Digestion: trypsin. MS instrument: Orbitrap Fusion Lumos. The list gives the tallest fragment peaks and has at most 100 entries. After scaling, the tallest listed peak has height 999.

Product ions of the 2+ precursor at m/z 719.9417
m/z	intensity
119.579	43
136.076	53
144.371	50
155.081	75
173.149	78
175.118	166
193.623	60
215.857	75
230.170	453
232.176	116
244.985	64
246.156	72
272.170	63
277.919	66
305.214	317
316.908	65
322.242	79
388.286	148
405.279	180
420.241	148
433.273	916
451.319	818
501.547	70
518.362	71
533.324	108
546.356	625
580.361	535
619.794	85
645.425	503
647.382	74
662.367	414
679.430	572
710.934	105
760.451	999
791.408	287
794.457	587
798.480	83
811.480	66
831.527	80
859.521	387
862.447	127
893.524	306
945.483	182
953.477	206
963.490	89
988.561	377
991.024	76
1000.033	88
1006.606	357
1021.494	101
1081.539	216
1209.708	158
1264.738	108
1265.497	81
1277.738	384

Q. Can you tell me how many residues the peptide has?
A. Number of residues: 7.

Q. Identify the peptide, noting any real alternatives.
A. (+304.21)-QLVDVEK(+304.21) (0.99)

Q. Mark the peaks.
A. 451.319 y1+ | 580.361 y2+ | 679.430 y3+ | 794.457 y4+ | 893.524 y5+ | 1006.606 y6+ | 433.273 b1+ | 546.356 b2+ | 645.425 b3+ | 760.451 b4+ | 859.521 b5+ | 988.561 b6+ | 405.279 a1+ | 518.362 a2+ | 831.527 a5+ | 710.934 prec-H2O++ | 305.214 whole tag

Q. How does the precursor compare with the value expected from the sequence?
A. Calculation gives m/z 719.9417, hence an error of 0.0 ppm.

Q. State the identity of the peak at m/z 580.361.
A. Identity of m/z 580.361: y2+ - the last 2 residues (EK), charge 1+.